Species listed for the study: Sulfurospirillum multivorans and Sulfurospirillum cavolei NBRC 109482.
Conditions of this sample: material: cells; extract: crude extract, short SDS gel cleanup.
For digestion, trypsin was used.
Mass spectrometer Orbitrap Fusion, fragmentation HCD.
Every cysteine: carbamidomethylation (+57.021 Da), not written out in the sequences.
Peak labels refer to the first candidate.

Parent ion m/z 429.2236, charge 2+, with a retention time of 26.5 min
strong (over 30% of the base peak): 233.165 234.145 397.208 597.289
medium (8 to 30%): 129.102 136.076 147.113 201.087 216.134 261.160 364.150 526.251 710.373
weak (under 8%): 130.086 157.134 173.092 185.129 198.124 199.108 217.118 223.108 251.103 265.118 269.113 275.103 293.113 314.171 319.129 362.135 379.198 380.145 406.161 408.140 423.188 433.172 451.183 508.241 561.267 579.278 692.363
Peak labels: 147.113 (y1 +K), 234.145 (y2 +S), 397.208 (y3 +Y), 526.251 (y4 +E), 597.289 (y5 +A), 710.373 (y6 +I), 261.160 (b2 +FI), 129.102 (y1-H2O), 130.086 (y1-NH3), 216.134 (y2-H2O), 217.118 (y2-NH3), 379.198 (y3-H2O), 508.241 (y4-H2O), 579.278 (y5-H2O), 692.363 (y6-H2O), 233.165 (a2), 157.134 (int IA-CO), 173.092 (int AE-CO), 185.129 (int IA), 201.087 (int AE), 223.108 (int YS-CO), 251.103 (int YS), 265.118 (int EY-CO), 275.103 (int EY-H2O), 293.113 (int EY), 314.171 (int IAE), 362.135 (int EYS-H2O), 364.150 (int AEY), 380.145 (int EYS), 451.183 (int AEYS), 136.076 (imm Y)
Likeliest peptide: FIAEYSK [high, 99%]
Formula: C41H60N8O12
Cleavages seen: 6 of 6
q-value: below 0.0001
Residues the ladder does not order: none